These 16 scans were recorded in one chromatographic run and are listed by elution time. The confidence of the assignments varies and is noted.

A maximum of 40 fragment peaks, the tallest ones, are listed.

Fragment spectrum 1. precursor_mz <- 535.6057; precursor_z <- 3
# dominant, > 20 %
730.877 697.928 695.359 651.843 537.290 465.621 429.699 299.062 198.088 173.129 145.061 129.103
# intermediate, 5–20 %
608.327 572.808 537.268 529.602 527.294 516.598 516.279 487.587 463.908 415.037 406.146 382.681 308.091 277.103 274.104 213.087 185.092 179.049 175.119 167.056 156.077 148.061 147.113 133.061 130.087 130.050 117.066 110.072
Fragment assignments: y1 +K 147.113, y6 516.279, y12²⁺ 572.808, y13²⁺ +A 608.327, y14²⁺ +S 651.843, y15²⁺ +S 695.359, y15³⁺ 463.908, y16²⁺ +A 730.877, y16³⁺ 487.587, y17³⁺ +S 516.598, b2 +GS 145.061, y1-H2O 129.103, y1-NH3 130.087, b3-H2O 198.088, a2 117.066, precursor-H2O³⁺ 529.602
Best candidate: GSASSASKRGAEPSGGAK
How sure: probable
Modifications: none
Calculated monoisotopic mass: 1603.7914 Da
Order not shown by the fragments: S7-E12, P13-A17

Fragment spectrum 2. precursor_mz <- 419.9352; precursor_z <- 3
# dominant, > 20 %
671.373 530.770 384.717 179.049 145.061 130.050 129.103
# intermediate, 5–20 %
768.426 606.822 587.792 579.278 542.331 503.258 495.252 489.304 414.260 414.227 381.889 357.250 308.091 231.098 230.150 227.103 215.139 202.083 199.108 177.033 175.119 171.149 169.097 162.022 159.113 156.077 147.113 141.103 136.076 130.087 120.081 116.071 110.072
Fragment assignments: none made
Best candidate: no peptide assigned

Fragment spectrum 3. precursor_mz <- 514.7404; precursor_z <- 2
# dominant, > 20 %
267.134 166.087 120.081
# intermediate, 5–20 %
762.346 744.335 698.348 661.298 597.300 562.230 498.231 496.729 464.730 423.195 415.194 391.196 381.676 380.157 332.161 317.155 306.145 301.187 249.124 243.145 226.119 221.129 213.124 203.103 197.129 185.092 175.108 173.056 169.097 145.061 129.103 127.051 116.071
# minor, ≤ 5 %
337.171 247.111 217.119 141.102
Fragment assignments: y1 +F 166.087, y2 +T 267.134, b2 +GD 173.056, b4 +NK 415.194, b5 +M(+15.99) 562.230, b6 +V 661.298, b7 +T 762.346, b7²⁺ 381.676, y2-H2O 249.124, b5-CH4SO 498.231, b6-CH4SO 597.300, b7-CH4SO 698.348, b7-H2O 744.335, b8-H2O²⁺ 423.195, a2 145.061, int. TT-CO 175.108, int. TT-H2O 185.092, int. TT 203.103, int. NK 243.145, int. M(+15.99)V 247.111, imm(F) 120.081
Best candidate: GDNKM(+15.99)VTTF
How sure: secure
Modifications: oxidation on M5
Calculated monoisotopic mass: 1027.4644 Da
Order not shown by the fragments: G1-D2, N3-K4

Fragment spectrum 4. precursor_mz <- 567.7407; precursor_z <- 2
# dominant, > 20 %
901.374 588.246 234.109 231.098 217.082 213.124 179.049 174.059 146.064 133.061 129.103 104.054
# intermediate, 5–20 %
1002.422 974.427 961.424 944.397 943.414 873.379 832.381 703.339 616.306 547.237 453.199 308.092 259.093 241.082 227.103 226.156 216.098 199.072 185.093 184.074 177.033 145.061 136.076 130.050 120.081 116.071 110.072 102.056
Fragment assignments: y1 +N 133.061, y2 +T 234.109, y5 +PSE 547.237, y6 +R 703.339, y7 +E 832.381, y8 +E 961.424, b1 +(+42.01)-M 174.059, b4 +EER 588.246, b7 +PSE 901.374, b8 +T 1002.422, y2-H2O 216.098, y2-NH3 217.082, y8-H2O 943.414, y8-NH3 944.397, a1 146.064, a7 873.379, a8 974.427, int. PS 185.093, int. ET 231.098, int. EE-H2O 241.082, int. EE 259.093, imm(E) 102.056, imm(M) 104.054
Best candidate: (+42.01)-MEERPSETN
How sure: secure
Modifications: acetylation on the N-terminus
Calculated monoisotopic mass: 1133.4659 Da
Order not shown by the fragments: P5-E7

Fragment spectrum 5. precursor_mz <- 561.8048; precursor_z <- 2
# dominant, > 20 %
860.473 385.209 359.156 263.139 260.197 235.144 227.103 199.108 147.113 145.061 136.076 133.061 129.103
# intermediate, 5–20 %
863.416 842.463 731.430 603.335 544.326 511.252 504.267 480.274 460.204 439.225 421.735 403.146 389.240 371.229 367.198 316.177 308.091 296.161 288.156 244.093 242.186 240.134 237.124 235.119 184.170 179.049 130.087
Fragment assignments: y1 +K 147.113, y2 +L 260.197, y3 +E 389.240, y4 +D 504.267, y5 +V 603.335, y6 +K 731.430, y7 +E 860.473, y8²⁺ +V 480.274, b2 +YV 263.139, b7 863.416, y1-H2O 129.103, y1-NH3 130.087, y2-H2O 242.186, y3-H2O 371.229, y7-H2O 842.463, y7-H2O²⁺ 421.735, a2 235.144, imm(Y) 136.076
Best candidate: YVEKVDELK
How sure: secure
Modifications: none
Calculated monoisotopic mass: 1121.5968 Da
Order not shown by the fragments: none

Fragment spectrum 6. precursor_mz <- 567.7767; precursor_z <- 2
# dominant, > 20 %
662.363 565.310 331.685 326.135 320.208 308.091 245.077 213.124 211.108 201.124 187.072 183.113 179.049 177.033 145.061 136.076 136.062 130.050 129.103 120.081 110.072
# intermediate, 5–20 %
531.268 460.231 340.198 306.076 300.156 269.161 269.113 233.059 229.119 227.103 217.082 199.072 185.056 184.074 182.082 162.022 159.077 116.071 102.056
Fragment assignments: y3 +HAL 340.198, y5 +PQ 565.310, y6 +P 662.363, y6²⁺ 331.685, b2 +EV 229.119, b2-H2O 211.108, b3-H2O 326.135, a1 102.056, a2 201.124, int. PPQH 460.231, int. PPQHA 531.268, imm(H) 110.072
Best candidate: EVDEPPQHAL
How sure: probable
Modifications: none
Calculated monoisotopic mass: 1133.5353 Da
Order not shown by the fragments: E1-V2, D3-E4, P6-Q7, H8-L10

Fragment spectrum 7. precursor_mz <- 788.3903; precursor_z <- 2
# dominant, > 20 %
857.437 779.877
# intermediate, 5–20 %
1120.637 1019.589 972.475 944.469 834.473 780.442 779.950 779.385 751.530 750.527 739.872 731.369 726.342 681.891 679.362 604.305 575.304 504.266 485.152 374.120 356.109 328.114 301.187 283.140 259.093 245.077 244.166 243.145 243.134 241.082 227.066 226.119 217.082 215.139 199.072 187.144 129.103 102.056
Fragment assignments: y5 604.305, b10 972.475, a1 102.056, precursor-H2O²⁺ 779.385, precursor-NH3²⁺ 779.877
Best candidate: (+42.01)-SVSARSAAAEERSVN
How sure: uncertain
Other possibilities: SEESLNRGQASREL (outside chance)
Probably co-isolated: TLNKTGKAVSYLGPK/2 at m/z 788.96, with b2 215.139, y2 244.166, y3 301.187, y8 834.473, y10 1019.589, y11 1120.637

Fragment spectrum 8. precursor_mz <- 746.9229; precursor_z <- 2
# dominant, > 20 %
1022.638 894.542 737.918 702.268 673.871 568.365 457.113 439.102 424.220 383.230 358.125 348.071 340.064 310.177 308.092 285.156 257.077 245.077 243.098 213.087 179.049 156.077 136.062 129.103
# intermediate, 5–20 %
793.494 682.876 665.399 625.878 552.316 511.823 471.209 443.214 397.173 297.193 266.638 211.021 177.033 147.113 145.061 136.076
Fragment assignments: y1 +K 147.113, y2 +Y 310.177, y3 +N 424.220, y4 +K 552.316, y5 +I 665.399, y6 +K 793.494, y7 +T 894.542, y8 +K 1022.638, y8²⁺ 511.823, y9²⁺ +I 568.365, y10²⁺ +D 625.878, b2 +(+42.01)-AE 243.098, b3 +D 358.125, b4 +I 471.209, b11²⁺ 673.871, y1-H2O 129.103, a4 443.214, precursor-H2O²⁺ 737.918, imm(Y) 136.076
Best candidate: (+42.01)-AEDIKTKIKNYK
How sure: secure
Modifications: acetylation on the N-terminus
Calculated monoisotopic mass: 1491.8297 Da
Order not shown by the fragments: A1-E2

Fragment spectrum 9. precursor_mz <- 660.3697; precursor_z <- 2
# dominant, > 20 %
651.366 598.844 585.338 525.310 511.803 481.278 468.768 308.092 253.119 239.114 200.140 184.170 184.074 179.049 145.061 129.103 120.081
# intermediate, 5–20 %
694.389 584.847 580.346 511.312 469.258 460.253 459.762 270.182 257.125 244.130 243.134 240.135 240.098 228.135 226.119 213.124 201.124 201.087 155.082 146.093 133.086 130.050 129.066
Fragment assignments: y2 +FS 253.119, b2 +QQ 257.125, b2-H2O 239.114, b2-NH3 240.098, b4-NH3 481.278, b5-NH3 580.346, b6-H2O 694.389, b8-H2O²⁺ 468.768, b8-NH3²⁺ 469.258, b9-H2O²⁺ 525.310, b10-H2O²⁺ 598.844, precursor-H2O²⁺ 651.366, imm(F) 120.081
Best candidate: QQKLVDKNIFS
How sure: uncertain

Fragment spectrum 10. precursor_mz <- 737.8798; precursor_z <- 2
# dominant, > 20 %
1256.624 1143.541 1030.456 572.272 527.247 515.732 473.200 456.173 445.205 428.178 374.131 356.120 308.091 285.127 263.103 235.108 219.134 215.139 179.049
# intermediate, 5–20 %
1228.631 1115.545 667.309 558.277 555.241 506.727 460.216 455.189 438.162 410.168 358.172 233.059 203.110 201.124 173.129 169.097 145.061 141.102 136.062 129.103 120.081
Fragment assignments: y2 +TV 219.134, b9 1030.456, b9²⁺ 515.732, b10 +L 1143.541, b10²⁺ 572.272, b11 +I 1256.624, y2-H2O 201.124, b9-H2O²⁺ 506.727, a10 1115.545, a11 1228.631
Best candidate: ADNQTRDTQLITV
How sure: probable
Modifications: none
Calculated monoisotopic mass: 1473.7423 Da
Order not shown by the fragments: A1-Q9, T12-V13

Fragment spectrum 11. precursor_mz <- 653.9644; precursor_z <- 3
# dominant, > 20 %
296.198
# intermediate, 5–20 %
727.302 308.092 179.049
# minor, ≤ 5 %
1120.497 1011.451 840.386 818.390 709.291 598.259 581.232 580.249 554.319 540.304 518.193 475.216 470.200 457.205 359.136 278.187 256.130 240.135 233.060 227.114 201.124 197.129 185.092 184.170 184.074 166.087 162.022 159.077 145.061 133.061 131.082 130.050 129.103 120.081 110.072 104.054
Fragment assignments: y2 +HA 227.114, y4 +NE 470.200, y5 +Q 598.259, y6 +E 727.302, y7 +I 840.386, y9 +GN 1011.451, b2 +GT 159.077, b8 818.390, b9²⁺ +M 475.216, b11 +GN 1120.497, y5-H2O 580.249, y5-NH3 581.232, y6-H2O 709.291, a2 131.082, imm(M) 104.054, imm(H) 110.072
Best candidate: GTSDTKDLMGNIEQNEHA
How sure: probable
Modifications: none
Calculated monoisotopic mass: 1958.8640 Da
Order not shown by the fragments: G1-T2, S3-L8, G10-N11, N15-E16, H17-A18

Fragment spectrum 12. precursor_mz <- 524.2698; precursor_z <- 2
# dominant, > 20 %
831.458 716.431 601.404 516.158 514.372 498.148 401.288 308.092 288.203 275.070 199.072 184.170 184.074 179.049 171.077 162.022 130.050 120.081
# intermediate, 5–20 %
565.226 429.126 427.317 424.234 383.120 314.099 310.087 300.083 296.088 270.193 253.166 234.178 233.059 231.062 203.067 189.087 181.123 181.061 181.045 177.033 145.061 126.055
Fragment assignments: y2 +RL 288.203, y3 +L 401.288, y4 +I 514.372, y5 +S 601.404, y6 +D 716.431, y7 +D 831.458, y2-H2O 270.193, b2-H2O 199.072, b3-H2O 314.099, b4-H2O 429.126, b5-H2O 516.158, a2 189.087, int. SD 203.067, int. DD 231.062
Best candidate: ESDDSILRL
How sure: secure
Modifications: none
Calculated monoisotopic mass: 1046.5244 Da
Order not shown by the fragments: E1-S2, R8-L9

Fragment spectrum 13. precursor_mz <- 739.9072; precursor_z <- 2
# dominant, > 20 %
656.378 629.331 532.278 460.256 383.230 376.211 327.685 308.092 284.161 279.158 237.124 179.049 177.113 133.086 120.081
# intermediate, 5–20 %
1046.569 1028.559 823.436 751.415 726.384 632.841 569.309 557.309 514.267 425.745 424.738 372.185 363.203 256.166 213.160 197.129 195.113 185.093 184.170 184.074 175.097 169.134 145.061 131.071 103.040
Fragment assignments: y2 +FA 237.124, y5 +PPT 532.278, y6 +P 629.331, y7 +P 726.384, y8 +P 823.436, b2 +PV 197.129, b7 656.378, y5-H2O 514.267, a2 169.134, int. PPPA 363.203, int. PPPPA 460.256, int. PPPPAP 557.309, imm(F) 120.081
Best candidate: PVPPPPAPPPPPTFA
How sure: probable
Modifications: none
Calculated monoisotopic mass: 1477.7969 Da
Order not shown by the fragments: P1-V2, P3-A7, P11-T13, F14-A15

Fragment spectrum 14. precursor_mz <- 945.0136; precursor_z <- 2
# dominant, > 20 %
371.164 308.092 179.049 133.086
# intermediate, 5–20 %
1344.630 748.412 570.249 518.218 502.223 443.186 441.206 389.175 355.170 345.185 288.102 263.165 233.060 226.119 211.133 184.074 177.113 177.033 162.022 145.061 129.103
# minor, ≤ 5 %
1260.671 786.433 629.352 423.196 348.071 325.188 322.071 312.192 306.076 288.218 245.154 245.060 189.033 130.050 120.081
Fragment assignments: y6 629.352, b6 748.412, b11 1260.671, b14²⁺ +PTL 786.433
Best candidate: RYTQKAPQVSTPTLVEA
How sure: uncertain

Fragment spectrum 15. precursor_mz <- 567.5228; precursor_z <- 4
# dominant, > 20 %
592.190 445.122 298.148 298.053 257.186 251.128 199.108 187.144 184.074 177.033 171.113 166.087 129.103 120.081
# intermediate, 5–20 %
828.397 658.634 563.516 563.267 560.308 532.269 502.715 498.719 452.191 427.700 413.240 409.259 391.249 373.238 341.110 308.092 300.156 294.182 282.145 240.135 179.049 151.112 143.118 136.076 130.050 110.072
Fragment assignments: y1 +F 166.087, y2 +K 294.182, b4 341.110, b9²⁺ 498.719, b19³⁺ 658.634, precursor-NH3⁴⁺ 563.267, imm(H) 110.072, imm(F) 120.081, imm(Y) 136.076, precursor-NH3⁴⁺ iso1 563.516
Best candidate: (-17.03)-QGGDFTRHNGTGGRSIYGEKF
How sure: uncertain

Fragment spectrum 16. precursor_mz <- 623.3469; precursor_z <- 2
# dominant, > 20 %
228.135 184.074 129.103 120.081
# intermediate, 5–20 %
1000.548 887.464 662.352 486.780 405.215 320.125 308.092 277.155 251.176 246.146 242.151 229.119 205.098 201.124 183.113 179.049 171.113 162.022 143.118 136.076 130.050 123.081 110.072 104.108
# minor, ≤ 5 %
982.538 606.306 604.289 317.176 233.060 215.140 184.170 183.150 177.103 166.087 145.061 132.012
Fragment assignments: y2 +QV 246.146, b2 +FG 205.098, b3 +D 320.125, b6 +LKT 662.352, b9 +PAG 887.464, b10 +L 1000.548, y2-H2O 228.135, y2-NH3 229.119, b10-H2O 982.538, a2 177.103, int. AGL 242.151, imm(F) 120.081
Best candidate: FGDLKTPAGLQV
How sure: probable
Modifications: none
Calculated monoisotopic mass: 1244.6765 Da
Order not shown by the fragments: F1-G2, L4-T6, P7-G9, Q11-V12

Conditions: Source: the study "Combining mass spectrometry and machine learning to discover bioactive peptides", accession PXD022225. The origin of the sample is Mus musculus. Measurement was carried out with no protease digestion. These are HCD spectra.